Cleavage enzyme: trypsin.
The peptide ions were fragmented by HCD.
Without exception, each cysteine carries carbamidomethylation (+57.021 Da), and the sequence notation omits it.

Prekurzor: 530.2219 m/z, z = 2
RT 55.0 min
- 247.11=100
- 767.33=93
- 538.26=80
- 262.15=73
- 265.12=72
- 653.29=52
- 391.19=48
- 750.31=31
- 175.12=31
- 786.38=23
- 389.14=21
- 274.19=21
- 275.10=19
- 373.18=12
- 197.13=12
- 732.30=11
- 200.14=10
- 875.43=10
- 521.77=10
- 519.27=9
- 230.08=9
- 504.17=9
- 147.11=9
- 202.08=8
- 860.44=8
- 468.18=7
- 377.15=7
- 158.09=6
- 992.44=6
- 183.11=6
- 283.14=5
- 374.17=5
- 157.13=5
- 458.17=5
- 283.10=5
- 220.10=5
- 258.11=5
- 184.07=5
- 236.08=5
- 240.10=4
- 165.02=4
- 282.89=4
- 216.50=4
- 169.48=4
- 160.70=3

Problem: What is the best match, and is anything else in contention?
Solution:
1. EYNDFESR [confident, 99%]

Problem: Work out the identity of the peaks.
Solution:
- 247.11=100 ?
- 767.33=93 y6
- 538.26=80 y4
- 262.15=73 y2
- 265.12=72 a2
- 653.29=52 y5
- 391.19=48 y3
- 750.31=31 ?
- 175.12=31 y1
- 786.38=23 ?
- 389.14=21 b3-H2O
- 274.19=21 ?
- 275.10=19 b2-H2O
- 373.18=12 y3-H2O
- 197.13=12 ?
- 732.30=11 ?
- 200.14=10 ?
- 875.43=10 ?
- 521.77=10 ?
- 519.27=9 ?
- 230.08=9 internal ND
- 504.17=9 b4-H2O
- 147.11=9 ?
- 202.08=8 ?
- 860.44=8 ?
- 468.18=7 ?
- 377.15=7 internal NDF
- 158.09=6 y1-NH3
- 992.44=6 ?
- 183.11=6 ?
- 283.14=5 ?
- 374.17=5 ?
- 157.13=5 ?
- 458.17=5 ?
- 283.10=5 ?
- 220.10=5 ?
- 258.11=5 ?
- 184.07=5 ?
- 236.08=5 ?
- 240.10=4 ?
- 165.02=4 ?
- 282.89=4 ?
- 216.50=4 ?
- 169.48=4 ?
- 160.70=3 ?